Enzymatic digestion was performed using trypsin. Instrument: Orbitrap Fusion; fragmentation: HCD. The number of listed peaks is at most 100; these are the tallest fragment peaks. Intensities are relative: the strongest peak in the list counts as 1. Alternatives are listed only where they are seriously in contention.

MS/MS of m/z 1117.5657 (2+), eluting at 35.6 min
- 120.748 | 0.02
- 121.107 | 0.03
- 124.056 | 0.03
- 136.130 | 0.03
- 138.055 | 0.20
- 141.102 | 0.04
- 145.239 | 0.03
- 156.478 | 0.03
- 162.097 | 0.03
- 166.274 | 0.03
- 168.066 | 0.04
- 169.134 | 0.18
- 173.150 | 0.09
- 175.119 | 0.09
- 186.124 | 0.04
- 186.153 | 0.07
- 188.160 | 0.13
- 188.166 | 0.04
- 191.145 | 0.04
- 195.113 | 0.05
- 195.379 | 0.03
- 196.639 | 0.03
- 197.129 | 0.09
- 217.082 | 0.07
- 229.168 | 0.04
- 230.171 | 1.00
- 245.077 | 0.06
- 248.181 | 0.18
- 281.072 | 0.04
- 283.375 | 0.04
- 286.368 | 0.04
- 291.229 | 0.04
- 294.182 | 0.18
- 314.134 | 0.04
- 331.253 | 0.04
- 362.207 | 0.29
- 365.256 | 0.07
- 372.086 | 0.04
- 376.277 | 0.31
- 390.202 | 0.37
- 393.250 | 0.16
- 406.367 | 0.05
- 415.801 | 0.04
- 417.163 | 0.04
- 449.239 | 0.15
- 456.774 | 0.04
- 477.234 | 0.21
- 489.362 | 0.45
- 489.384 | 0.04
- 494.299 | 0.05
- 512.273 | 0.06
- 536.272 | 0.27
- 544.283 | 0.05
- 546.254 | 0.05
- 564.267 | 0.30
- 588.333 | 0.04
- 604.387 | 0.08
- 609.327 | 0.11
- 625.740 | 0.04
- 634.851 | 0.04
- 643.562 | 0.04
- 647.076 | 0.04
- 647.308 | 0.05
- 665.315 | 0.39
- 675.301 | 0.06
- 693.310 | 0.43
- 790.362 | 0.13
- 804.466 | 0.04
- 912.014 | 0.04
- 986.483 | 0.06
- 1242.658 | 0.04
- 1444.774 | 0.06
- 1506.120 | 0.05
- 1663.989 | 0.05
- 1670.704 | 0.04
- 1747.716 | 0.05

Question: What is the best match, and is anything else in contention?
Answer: [+229.1629]-C[+57.0215]SSEPPVVTDEAEDLK[+229.1629], 99%

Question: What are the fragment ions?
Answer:
169.13,int PV-28
195.11,int PP
197.13,int PV
217.08,int SE
230.17,intact tag
245.08,int DE
294.18,int PPV
314.13,int SEP
362.21,a1
376.28,y1
390.20,b1
393.25,int PPVV
417.16,int TDEA
449.24,a2
477.23,b2
489.36,y2
494.30,int PPVVT
512.27,int PVVTD
536.27,a3
546.25,b3-18
564.27,b3
604.39,y3
609.33,int PPVVTD
665.32,a4
675.30,b4-18
693.31,b4
790.36,b5
804.47,y5
986.48,b7
1444.77,y11

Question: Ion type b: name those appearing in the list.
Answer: b1, b2, b3, b4, b5 and b7.

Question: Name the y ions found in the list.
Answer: y1, y2, y3, y5 and y11.